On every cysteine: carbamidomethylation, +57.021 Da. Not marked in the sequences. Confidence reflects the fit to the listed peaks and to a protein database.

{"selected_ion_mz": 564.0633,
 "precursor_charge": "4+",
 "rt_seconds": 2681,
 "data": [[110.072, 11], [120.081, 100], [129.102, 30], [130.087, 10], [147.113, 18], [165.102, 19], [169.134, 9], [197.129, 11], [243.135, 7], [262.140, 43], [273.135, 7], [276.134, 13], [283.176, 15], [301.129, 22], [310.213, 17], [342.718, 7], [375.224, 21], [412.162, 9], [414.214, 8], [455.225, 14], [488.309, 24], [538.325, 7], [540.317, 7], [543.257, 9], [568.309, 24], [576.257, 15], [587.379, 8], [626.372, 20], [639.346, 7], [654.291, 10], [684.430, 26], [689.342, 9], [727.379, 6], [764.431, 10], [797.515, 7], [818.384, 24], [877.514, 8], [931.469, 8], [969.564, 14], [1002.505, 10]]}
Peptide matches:
1. FQYHIEIAPGKGDLPVLIDK (very high, 99%)
Formula: C106H165N25O29
Theoretical neutral mass: 2252.2205 Da
Observed mass: 2252.224 Da
Explained peaks: 147.113 is y(1); 262.140 is y(2); 375.224 is y(3); 488.309 is y(4); 587.379 is y(5); 684.430 is y(6); 342.718 is y(6)^2; 797.515 is y(7); 969.564 is y(9); 626.372 is y(12)^2; 276.134 is b(2); 576.257 is b(4); 689.342 is b(5); 818.384 is b(6); 931.469 is b(7); 1002.505 is b(8); 129.102 is y(1)-H2O; 130.087 is y(1)-NH3; 169.134 is internal PV-CO; 197.129 is internal PV; 243.135 is internal IE; 273.135 is internal YH-CO; 283.176 is internal PGK; 301.129 is internal YH; 310.213 is internal LPV; 414.214 is internal YHI; 455.225 is internal PGKGD; 538.325 is internal PVLID; 543.257 is internal YHIE; 568.309 is internal PGKGDL; 110.072 is Imm-H; 120.081 is Imm-F

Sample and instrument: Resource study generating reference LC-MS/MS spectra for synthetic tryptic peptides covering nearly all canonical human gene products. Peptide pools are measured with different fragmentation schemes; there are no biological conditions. The sample: run type: standard. Fragmentation was done with HCD. The sample consists of synthetic peptides.